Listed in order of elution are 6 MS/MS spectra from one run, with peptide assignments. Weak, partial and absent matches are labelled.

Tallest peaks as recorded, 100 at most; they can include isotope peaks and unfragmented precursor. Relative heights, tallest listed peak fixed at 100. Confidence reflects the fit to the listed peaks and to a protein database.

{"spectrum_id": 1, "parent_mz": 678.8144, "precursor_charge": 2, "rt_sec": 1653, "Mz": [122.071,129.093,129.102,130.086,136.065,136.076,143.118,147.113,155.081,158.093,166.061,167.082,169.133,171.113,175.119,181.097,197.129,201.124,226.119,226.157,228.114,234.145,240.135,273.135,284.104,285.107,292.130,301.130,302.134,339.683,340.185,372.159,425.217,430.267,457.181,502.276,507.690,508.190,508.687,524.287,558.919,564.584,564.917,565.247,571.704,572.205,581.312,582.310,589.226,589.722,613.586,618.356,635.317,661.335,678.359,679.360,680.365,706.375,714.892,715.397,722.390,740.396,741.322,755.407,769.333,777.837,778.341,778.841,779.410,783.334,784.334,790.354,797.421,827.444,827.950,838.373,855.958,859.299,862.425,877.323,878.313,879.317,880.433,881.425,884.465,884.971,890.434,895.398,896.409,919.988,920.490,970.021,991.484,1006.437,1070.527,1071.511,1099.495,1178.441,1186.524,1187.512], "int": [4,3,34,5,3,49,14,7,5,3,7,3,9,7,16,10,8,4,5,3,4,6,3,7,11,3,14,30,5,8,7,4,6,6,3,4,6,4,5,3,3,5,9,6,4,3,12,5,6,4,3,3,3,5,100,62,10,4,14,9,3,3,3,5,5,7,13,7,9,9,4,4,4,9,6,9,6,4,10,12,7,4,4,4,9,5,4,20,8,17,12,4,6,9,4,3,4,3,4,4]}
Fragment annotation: 136.076 imm. Y; 143.118 a2; 171.113 b2; 234.145 y2; 430.267 y4; 740.396 y8-H3PO4; 741.322 y7; 797.421 y9-H3PO4; 838.373 y8; 895.398 y9; 1006.437 y10-NH3; 1186.524 y11
Suggested sequence: AVYQGPGSS[+79.9663]PVKS [fair, 80%]; AVYQGPGS[+79.9663]SPVKS [speculative, 15%]
Same sequence; the site is what is uncertain.

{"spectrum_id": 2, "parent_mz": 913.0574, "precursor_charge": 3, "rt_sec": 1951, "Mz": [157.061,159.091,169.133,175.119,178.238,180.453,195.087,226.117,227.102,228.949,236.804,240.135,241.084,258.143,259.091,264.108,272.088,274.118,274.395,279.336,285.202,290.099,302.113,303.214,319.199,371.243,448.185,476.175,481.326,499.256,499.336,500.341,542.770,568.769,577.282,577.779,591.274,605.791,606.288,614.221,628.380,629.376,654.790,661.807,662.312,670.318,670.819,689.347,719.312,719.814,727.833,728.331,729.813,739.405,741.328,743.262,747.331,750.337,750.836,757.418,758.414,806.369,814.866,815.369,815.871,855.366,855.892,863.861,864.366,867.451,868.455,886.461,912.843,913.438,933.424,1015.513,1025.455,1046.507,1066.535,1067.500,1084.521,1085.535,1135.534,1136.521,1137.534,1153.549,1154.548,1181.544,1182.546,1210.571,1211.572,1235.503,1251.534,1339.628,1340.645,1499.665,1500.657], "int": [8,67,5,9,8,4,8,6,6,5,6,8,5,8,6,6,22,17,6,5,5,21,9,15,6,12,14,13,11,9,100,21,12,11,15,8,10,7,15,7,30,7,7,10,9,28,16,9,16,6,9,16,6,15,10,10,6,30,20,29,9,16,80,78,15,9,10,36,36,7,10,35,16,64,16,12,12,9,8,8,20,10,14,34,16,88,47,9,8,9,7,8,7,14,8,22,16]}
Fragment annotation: 159.091 imm. W; 272.088 int SSD-H2O; 285.202 y2-H2O; 290.099 int SSD; 303.214 y2; 476.175 int SSDW; 481.326 y4-H2O; 499.256 y8-H2O(2+); 499.336 y4; 500.341 y4 M+1; 542.770 y9-H3PO4(2+); 628.380 y5; 719.312 y11-H2O(2+); 719.814 y11-H2O(2+) M+1; 739.405 y6-H2O; 757.418 y6; 863.861 y14-H2O(2+); 864.366 y14-H2O(2+) M+1; 868.455 y7-H2O; 886.461 y7; 1015.513 y8; 1084.521 y9-H3PO4; 1251.534 y10-H2O
Suggested sequence: NSWGGFSEKSSDWSS[+79.9663]EEEEPVRK [fair, 65%]; NS[+79.9663]WGGFSEKSSDWSSEEEEPVRK [speculative, 20%]
Same sequence; the site is what is uncertain.

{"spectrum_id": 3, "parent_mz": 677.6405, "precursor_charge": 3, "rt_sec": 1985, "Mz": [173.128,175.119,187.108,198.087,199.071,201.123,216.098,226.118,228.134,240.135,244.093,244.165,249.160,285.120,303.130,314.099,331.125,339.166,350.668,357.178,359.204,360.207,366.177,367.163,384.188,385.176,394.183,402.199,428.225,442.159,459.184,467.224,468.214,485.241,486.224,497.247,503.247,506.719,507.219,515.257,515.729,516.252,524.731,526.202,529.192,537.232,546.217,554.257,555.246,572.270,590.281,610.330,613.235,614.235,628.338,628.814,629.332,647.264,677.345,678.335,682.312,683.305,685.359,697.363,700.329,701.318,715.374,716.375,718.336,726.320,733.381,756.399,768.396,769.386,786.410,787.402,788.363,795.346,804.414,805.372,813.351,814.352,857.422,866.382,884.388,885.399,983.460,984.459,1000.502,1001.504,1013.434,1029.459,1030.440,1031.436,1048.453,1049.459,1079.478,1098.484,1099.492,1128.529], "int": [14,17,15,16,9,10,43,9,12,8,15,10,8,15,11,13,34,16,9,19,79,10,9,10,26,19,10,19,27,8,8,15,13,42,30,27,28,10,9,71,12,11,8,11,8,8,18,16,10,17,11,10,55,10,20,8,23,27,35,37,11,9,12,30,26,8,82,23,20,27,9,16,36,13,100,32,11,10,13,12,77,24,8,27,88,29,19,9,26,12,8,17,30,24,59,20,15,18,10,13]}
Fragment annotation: 173.128 int VT-CO; 175.119 y1; 187.108 int SV; 198.087 b2-H2O; 199.071 b2-NH3; 201.123 int VT; 216.098 b2; 244.093 int QD; 285.120 b3-H2O; 303.130 b3; 331.125 int SQD; 359.204 y3; 360.207 y3 M+1; 384.188 b4-H2O; 385.176 b4-NH3; 402.199 b4; 428.225 y4-H3PO4; 459.184 int QSQD; 485.241 b5-H2O; 486.224 b5-NH3; 503.247 b5; 515.257 y5-H3PO4; 526.202 y4; 572.270 b6-H2O; 590.281 b6; 613.235 y5; 614.235 y5 M+1; 628.338 y6-H3PO4; 700.329 b7-H2O; 715.374 y7-H3PO4; 716.375 y7-H3PO4 M+1; 718.336 b7; 726.320 y6; 786.410 y8-H3PO4; 795.346 y7-H2O; 805.372 b8; 813.351 y7; 814.352 y7 M+1; 866.382 y8-H2O; 884.388 y8; 885.399 y8 M+1; 983.460 y9; 984.459 y9 M+1; 1000.502 y10-H3PO4; 1001.504 y10-H3PO4 M+1; 1030.440 b10-H2O; 1031.436 b10-H2O M+1; 1048.453 b10; 1049.459 b10 M+1; 1098.484 y10; 1099.492 y10 M+1
Suggested sequence: QSSVTSQSQDVASLSS[+79.9663]PSR [firm, 99%]
Modified residues: phosphorylation on S16
Molecular formula: C77H132N25O37P
Matched intensity: 67%
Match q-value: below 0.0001

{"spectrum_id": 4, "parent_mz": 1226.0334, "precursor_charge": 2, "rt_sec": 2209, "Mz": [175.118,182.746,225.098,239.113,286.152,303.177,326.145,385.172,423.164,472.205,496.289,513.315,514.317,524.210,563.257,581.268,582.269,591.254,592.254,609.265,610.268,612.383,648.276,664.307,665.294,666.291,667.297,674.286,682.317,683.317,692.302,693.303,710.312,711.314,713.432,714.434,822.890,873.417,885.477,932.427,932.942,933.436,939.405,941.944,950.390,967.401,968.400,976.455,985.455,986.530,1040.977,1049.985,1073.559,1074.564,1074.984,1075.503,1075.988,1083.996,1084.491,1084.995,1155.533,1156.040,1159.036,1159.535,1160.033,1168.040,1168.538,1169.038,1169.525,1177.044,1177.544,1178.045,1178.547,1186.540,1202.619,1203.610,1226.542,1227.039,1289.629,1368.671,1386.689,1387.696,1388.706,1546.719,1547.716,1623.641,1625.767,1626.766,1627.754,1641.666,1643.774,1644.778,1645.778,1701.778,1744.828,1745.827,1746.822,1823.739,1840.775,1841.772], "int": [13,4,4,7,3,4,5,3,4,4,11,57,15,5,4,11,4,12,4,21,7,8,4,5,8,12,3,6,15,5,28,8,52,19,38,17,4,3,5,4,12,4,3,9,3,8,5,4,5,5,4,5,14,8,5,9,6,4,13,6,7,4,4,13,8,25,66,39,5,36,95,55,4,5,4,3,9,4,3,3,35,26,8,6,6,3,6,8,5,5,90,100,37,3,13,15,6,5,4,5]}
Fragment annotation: 175.118 y1; 225.098 int SH; 239.113 int HT; 286.152 y2-NH3; 303.177 y2; 326.145 int SHT; 385.172 b4-H3PO4; 472.205 b5-H3PO4; 496.289 y4-NH3; 513.315 y4; 514.317 y4 M+1; 609.265 b6-H3PO4; 610.268 b6-H3PO4 M+1; 612.383 y5; 710.312 b7-H3PO4; 711.314 b7-H3PO4 M+1; 713.432 y6; 714.434 y6 M+1; 885.477 y8; 932.427 y17-H2O(2+); 932.942 y17-NH3(2+); 933.436 y17-NH3(2+) M+1; 967.401 b9-H3PO4; 968.400 b9-H3PO4 M+1; 976.455 y18-NH3(2+); 986.530 y9; 1040.977 y19-NH3(2+); 1073.559 y10; 1074.564 y10 M+1; 1083.996 y20-H2O(2+); 1084.491 y20-NH3(2+); 1084.995 y20-NH3(2+) M+1; 1177.044 parent-H3PO4(2+); 1177.544 parent-H3PO4(2+) M+1; 1178.045 parent-H3PO4(2+) M+2; 1178.547 parent-H3PO4(2+) M+3; 1202.619 y11; 1289.629 y12; 1368.671 y13-H2O; 1386.689 y13; 1387.696 y13 M+1; 1388.706 y13 M+2; 1546.719 y14; 1547.716 y14 M+1; 1625.767 y15-H2O; 1626.766 y15-NH3; 1643.774 y15; 1644.778 y15 M+1; 1645.778 y15 M+2; 1744.828 y16; 1745.827 y16 M+1; 1746.822 y16 M+2; 1840.775 b18-H3PO4; 1841.772 b18-H3PO4 M+1
Suggested sequence: S[+79.9663]VSESHTPC[+57.0215]PSESTGDTVPLQR [fair, 70%]; SVS[+79.9663]ESHTPC[+57.0215]PSESTGDTVPLQR [speculative, 25%]; SVSES[+79.9663]HTPC[+57.0215]PSESTGDTVPLQR [speculative, 5%]
Same sequence; the site is what is uncertain.

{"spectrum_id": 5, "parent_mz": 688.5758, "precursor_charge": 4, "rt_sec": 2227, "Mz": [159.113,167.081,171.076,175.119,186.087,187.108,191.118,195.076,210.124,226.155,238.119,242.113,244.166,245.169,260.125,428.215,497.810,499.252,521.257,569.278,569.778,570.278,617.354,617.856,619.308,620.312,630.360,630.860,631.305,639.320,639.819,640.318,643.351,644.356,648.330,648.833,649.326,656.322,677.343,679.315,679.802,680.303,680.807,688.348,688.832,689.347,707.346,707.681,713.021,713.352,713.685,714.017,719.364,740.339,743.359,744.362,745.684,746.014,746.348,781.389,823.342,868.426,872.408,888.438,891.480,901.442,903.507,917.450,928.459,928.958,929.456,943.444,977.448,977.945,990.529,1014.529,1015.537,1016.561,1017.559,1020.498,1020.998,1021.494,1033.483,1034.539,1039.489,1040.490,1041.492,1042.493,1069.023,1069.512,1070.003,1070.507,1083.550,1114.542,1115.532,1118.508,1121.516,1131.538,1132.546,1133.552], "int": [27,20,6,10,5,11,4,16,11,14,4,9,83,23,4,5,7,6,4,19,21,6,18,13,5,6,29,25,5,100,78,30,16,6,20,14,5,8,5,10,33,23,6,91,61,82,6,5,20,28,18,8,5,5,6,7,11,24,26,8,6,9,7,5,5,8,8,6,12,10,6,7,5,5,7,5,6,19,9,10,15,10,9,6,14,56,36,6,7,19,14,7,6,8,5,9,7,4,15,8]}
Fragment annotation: 159.113 a2; 175.119 y1; 187.108 b2; 428.215 b5-H2O; 499.252 b6-H2O; 643.351 y6; 644.356 y6 M+1; 743.359 y13-H3PO4(2+); 745.684 y20(3+); 746.014 y20(3+) M+1; 746.348 y20(3+) M+2; 901.442 y8; 928.459 y17-H3PO4(2+); 928.958 y17-H3PO4(2+) M+1; 929.456 y17-H3PO4(2+) M+2; 977.448 y17(2+); 977.945 y17(2+) M+1; 1014.529 y9; 1015.537 y9 M+1; 1020.498 y19-H3PO4(2+); 1020.998 y19-H3PO4(2+) M+1; 1021.494 y19-H3PO4(2+) M+2; 1069.023 y20-H3PO4(2+); 1083.550 y10-H3PO4
Suggested sequence: SVTSAAPPSPATTHQHS[+79.9663]LEEPSNGIR [good, 85%]
Modified residues: phosphorylation on S17
Molecular formula: C112H180N35O44P
Matched intensity: 16%
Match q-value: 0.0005

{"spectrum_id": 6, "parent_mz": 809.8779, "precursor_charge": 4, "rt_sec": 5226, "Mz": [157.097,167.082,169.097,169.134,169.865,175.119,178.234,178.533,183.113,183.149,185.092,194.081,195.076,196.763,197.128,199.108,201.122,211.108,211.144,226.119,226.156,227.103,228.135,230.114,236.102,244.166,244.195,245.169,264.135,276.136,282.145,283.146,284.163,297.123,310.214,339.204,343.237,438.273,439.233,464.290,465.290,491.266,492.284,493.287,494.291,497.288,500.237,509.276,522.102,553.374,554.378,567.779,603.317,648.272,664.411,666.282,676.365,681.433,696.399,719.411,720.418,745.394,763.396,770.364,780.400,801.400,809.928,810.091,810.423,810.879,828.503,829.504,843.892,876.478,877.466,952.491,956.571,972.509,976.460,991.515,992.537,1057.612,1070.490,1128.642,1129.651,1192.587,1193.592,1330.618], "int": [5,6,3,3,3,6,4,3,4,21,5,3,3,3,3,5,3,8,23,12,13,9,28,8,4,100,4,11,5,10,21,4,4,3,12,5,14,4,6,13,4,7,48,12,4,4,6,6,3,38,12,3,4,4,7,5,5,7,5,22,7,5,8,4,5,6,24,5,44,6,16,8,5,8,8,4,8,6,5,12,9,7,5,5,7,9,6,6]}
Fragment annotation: 157.097 int PS-CO; 167.082 int PS-H2O; 169.134 int VP-CO; 183.113 int SI-H2O; 183.149 int PL-CO; 185.092 int PS; 197.128 int VP; 199.108 int PE-CO; 201.122 int SI; 211.108 b2-NH3; 211.144 int PL; 226.119 int QP; 226.156 y2-H2O; 227.103 int PE; 228.135 b2; 230.114 int TQ; 244.166 y2; 245.169 y2 M+1; 264.135 int PPS-H2O; 276.136 int QF; 282.145 int PPS; 283.146 int PPS M+1; 310.214 int PIV; 339.204 int QPI; 343.237 y3; 438.273 int QPIV; 491.266 b5-H2O; 492.284 int PPSPL; 493.287 int PPSPL M+1; 494.291 int PPSPL M+2; 509.276 b5; 553.374 y5; 554.378 y5 M+1; 664.411 y6-NH3; 681.433 y6; 719.411 b7; 720.418 b7 M+1; 828.503 y7; 829.504 y7 M+1; 956.571 y8; 972.509 b10-H3PO4; 1057.612 y9; 1070.490 b10; 1128.642 y10; 1129.651 y10 M+1
Suggested sequence: VQPPSPLPS[+79.9663]SIDSNSS[+79.9663]PEEATQFQPIVPK [speculative, 15%]; VQPPSPLPSS[+79.9663]IDSNSS[+79.9663]PEEATQFQPIVPK [speculative, 15%]; VQPPSPLPSSIDSNS[+79.9663]S[+79.9663]PEEATQFQPIVPK [speculative, 15%]; VQPPSPLPSSIDS[+79.9663]NSS[+79.9663]PEEATQFQPIVPK [speculative, 10%]
Same sequence; the site is what is uncertain.

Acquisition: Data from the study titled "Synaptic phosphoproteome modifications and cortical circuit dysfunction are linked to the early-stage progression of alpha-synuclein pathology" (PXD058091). The sample derives from Mus musculus. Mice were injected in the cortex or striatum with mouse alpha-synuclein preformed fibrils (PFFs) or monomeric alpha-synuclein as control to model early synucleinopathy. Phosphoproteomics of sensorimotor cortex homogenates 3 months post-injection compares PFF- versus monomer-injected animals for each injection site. The sample: strain: C57; material: sensorimotor cortex homogenate; treatment: monomeric alpha-synuclein (control); time: 3 months post-injection; extract: phosphopeptide enrichment (PolyMAC). Digested with trypsin. The fragmentation method was HCD, and the measurements were made on Orbitrap Fusion Lumos.